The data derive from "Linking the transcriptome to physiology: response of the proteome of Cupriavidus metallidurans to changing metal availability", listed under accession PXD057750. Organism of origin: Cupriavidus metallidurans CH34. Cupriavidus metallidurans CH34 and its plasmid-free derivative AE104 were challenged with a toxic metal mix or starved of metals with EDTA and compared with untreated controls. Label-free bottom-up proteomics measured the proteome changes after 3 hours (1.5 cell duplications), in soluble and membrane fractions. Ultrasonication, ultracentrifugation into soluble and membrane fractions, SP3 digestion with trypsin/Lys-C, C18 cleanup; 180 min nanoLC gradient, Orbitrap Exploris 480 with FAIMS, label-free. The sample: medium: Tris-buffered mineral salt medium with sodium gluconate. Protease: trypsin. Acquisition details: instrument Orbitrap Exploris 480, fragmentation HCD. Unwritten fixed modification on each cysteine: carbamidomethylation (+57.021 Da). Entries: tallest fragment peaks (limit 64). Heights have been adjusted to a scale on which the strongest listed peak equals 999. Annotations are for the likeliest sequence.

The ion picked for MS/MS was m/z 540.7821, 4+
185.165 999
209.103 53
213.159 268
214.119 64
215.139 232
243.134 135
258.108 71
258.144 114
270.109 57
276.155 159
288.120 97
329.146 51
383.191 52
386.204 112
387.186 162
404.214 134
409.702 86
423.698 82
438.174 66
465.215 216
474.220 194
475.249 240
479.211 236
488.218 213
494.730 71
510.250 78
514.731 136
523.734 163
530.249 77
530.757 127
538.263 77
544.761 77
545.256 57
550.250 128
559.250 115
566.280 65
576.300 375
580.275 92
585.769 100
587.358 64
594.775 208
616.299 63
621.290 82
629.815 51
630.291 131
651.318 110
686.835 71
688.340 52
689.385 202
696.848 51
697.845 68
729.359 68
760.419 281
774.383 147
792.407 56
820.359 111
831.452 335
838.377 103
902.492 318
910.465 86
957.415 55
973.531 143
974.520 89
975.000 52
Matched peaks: 276.155 [y2]; 404.214 [y3]; 475.249 [y4]; 576.300 [y5]; 689.385 [y6]; 760.419 [y7]; 831.452 [y8]; 902.492 [y9]; 973.531 [y10]; 774.383 [y15++]; 213.159 [b2]; 629.815 [b12++]; 258.144 [y2-H2O]; 386.204 [y3-H2O]; 387.186 [y3-NH3]; 696.848 [y14-H2O++]; 621.290 [b12-NH3++]; 185.165 [a2]; 209.103 [internal HA]; 214.119 [internal AAA]; 215.139 [internal TI]; 243.134 [internal LE]; 258.108 [internal QE]; 270.109 [internal EGT-H2O]; 288.120 [internal EGT]; 329.146 [internal AQE]; 438.174 [internal HQGD]
Rank 1: VLEGTIHQGDHAAAALTAQEK, probability 99%
Modified residues: none
Chemical formula: C92H150N28O32
Theoretical neutral mass: 2159.0971 Da
Bonds covered: 11 of 20
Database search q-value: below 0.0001
Organism: Cupriavidus metallidurans
Measured neutral mass: 2159.099 Da